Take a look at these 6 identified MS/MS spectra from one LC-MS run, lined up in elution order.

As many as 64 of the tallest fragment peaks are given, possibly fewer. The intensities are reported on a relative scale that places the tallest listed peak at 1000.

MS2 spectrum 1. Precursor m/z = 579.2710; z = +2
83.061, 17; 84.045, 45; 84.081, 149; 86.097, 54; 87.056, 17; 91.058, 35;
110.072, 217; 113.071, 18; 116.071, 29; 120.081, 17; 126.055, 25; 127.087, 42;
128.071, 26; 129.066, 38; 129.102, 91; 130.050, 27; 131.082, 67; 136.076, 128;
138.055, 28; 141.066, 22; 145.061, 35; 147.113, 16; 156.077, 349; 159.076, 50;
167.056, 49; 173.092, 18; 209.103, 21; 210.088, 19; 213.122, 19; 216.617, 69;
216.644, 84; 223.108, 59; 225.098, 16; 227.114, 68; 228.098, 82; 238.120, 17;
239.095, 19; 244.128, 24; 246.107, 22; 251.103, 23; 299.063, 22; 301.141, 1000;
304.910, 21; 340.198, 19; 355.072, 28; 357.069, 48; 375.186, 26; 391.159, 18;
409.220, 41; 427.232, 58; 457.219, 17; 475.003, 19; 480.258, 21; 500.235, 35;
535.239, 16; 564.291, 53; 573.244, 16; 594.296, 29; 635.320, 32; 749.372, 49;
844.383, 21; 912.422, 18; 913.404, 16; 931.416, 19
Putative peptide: ASSYNAHSIAH (prob. 99%)
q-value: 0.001 | Order not fixed by the main ion series: A1-S2
Peak identities: 86.097 Imm-L/I, 87.056 Imm-N, 110.072 Imm-H, 131.082 a(2), 136.076 Imm-Y, 141.066 b(2)-H2O, 156.077 y(1), 159.076 b(2), 209.103 y(2)-H2O, 227.114 y(2), 228.098 b(3)-H2O, 246.107 b(3), 340.198 y(3), 375.186 y(7)++, 391.159 b(4)-H2O, 409.220 y(4)-H2O, 427.232 y(4), 457.219 b(9)-H2O++, 500.235 y(9)++, 535.239 y(10)-NH3++, 564.291 y(5), 635.320 y(6), 749.372 y(7), 912.422 y(8), 913.404 b(9)-H2O, 931.416 b(9)

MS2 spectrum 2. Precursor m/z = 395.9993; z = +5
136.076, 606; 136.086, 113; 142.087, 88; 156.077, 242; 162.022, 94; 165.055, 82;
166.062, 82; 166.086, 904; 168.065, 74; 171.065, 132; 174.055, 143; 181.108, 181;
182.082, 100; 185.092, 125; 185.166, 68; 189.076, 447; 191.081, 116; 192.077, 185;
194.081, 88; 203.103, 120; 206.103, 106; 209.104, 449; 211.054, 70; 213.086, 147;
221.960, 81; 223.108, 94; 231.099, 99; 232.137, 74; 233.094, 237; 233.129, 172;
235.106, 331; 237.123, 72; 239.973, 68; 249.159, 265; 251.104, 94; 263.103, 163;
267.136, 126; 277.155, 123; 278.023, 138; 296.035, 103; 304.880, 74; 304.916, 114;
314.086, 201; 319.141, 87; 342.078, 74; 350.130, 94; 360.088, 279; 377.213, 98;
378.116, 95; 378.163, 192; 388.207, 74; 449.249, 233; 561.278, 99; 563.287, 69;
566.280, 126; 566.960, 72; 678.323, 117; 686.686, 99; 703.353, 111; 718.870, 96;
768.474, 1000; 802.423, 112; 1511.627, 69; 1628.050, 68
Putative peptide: AAHPYKDEYVVKQQHY (prob. 85%)
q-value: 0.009 | Order not fixed by the main ion series: A1-H3, P4-Y5, K6-V10, K12-Q14
Peak identities: 136.076 Imm-Y, 182.082 y(1), 319.141 y(2), 566.280 y(13)+++, 703.353 y(5), 718.870 y(11)++, 802.423 y(6)

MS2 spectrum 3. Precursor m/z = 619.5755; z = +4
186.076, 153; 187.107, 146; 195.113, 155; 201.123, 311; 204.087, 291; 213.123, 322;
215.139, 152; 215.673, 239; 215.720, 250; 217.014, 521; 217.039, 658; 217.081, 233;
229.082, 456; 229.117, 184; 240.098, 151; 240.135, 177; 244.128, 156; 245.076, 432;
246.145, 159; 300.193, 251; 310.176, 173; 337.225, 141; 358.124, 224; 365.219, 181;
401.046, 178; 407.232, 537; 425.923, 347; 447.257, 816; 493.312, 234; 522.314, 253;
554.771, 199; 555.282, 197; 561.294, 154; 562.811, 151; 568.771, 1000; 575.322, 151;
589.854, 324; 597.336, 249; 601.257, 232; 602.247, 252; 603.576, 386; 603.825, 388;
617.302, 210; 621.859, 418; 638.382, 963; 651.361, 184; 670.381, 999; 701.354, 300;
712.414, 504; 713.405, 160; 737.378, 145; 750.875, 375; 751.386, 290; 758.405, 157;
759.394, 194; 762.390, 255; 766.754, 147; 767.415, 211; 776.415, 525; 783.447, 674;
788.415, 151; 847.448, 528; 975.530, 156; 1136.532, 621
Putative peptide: [Acetyl]-ADEQEKKAGHPPAVKAGGM[Oxidation]RIVQ (prob. 90%)
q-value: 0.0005 | Order not fixed by the main ion series: A1-D2, Q4-A8, G9-H10, P12-A13, G17-I21, V22-Q23
Peak identities: 229.082 b(2), 229.117 y(2)-NH3, 246.145 y(2), 358.124 b(3), 365.219 internal PPAV, 447.257 y(13)+++, 493.312 internal PPAVK, 568.771 b(10)++, 589.854 y(12)-CH4SO++, 603.576 precursor-CH4SO++++, 603.825 precursor-CH4SO++++ iso1, 617.302 b(11)++, 621.859 y(12)++, 638.382 y(13)-CH4SO++, 670.381 y(13)++, 701.354 b(13)++, 712.414 y(7)-CH4SO, 750.875 b(14)++, 759.394 y(7)-NH3, 767.415 y(15)++, 776.415 y(7), 783.447 y(8)-CH4SO, 847.448 y(8), 975.530 y(9), 1136.532 b(10)

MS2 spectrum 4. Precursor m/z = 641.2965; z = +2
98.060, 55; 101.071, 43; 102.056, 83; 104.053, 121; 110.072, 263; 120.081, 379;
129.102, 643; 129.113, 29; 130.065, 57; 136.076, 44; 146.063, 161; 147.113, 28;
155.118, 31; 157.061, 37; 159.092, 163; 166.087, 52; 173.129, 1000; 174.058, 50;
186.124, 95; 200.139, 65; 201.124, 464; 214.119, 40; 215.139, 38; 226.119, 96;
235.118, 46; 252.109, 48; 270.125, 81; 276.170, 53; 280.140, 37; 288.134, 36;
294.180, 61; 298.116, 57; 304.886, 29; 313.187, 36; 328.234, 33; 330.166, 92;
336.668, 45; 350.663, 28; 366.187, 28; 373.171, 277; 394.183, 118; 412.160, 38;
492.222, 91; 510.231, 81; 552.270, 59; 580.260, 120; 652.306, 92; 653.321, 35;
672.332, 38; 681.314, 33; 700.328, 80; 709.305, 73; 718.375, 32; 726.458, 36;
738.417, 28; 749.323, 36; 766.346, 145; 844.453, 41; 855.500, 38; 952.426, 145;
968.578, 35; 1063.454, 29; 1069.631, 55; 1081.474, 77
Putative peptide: SLEWNAAHPQE (prob. 99%)
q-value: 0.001 | Order not fixed by the main ion series: S1-L2, P9-E11
Peak identities: 101.071 Imm-Q, 102.056 Imm-E, 110.072 Imm-H, 159.092 Imm-W, 173.129 a(2), 201.124 b(2), 226.119 internal PQ, 235.118 internal HP, 280.140 internal AAH, 330.166 b(3), 373.171 y(3), 394.183 internal NAAH, 492.222 y(4)-H2O, 510.231 y(4), 652.306 y(6), 749.323 y(7)-NH3, 766.346 y(7), 952.426 y(8), 1063.454 y(9)-H2O, 1081.474 y(9)

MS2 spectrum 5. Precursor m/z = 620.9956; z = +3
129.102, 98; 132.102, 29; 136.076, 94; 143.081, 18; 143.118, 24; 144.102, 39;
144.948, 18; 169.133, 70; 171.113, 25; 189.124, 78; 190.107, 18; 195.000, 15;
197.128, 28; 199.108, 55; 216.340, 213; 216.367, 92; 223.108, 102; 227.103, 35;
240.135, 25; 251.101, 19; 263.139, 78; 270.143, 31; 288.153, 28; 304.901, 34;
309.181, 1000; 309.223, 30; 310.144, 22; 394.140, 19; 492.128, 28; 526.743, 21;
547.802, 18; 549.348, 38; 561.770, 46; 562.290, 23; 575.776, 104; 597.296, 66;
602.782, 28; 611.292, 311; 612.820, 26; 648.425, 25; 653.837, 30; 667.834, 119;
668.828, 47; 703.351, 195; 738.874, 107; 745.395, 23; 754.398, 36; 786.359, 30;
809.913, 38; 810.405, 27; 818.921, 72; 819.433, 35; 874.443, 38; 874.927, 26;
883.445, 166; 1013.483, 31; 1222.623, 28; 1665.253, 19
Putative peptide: AASYNAHAINHAIAAPVVA (prob. 99%)
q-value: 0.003 | Order not fixed by the main ion series: S3-A8, I9-N10, P16-V17, V18-A19
Peak identities: 136.076 Imm-Y, 143.081 b(2), 171.113 y(2)-H2O, 189.124 y(2), 240.135 internal AAP, 575.776 b(11)++, 602.782 b(12)-NH3++, 611.292 b(12)++, 667.834 b(13)++, 703.351 b(14)++, 738.874 b(15)++, 786.359 b(8), 1013.483 b(10)

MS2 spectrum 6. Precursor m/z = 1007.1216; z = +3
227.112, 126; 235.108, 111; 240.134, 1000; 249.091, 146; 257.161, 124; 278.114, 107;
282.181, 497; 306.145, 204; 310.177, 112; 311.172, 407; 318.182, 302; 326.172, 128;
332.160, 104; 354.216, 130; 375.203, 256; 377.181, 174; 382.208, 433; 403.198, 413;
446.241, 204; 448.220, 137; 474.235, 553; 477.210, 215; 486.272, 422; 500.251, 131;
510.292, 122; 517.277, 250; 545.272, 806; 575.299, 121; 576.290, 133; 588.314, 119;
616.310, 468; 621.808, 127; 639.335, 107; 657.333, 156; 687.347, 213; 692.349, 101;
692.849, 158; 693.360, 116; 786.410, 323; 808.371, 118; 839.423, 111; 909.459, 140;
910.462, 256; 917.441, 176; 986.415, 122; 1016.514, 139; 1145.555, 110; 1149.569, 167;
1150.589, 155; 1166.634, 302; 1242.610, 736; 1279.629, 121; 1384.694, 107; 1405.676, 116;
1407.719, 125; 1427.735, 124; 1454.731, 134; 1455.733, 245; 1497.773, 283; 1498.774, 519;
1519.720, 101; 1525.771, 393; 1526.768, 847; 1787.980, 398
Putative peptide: TM[Oxidation]YKPDSFYTSYNYPEVMFESIYK (prob. 99%)
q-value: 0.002 | Order not fixed by the main ion series: T1-M2, Y3-Y12, S21-I22, Y23-K24
Peak identities: 249.091 b(2), 310.177 y(2), 500.251 y(8)-NH3++, 510.292 y(4), 621.808 y(10)++, 639.335 y(5), 786.410 y(6), 917.441 y(7), 1016.514 y(8), 1145.555 y(9), 1242.610 y(10), 1405.676 y(11), 1519.720 y(12)

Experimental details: Sample source (organism): Hermetia illucens. Sample conditions: material: whole larvae; time: fifth-instar larvae, 24 h after challenge; treatment: untreated control; extract: 8 M urea lysate, ultrafiltration filtrate (peptides). No protease was used to prepare these peptides. The spectra come from Q Exactive HF-X, and fragmentation was by HCD.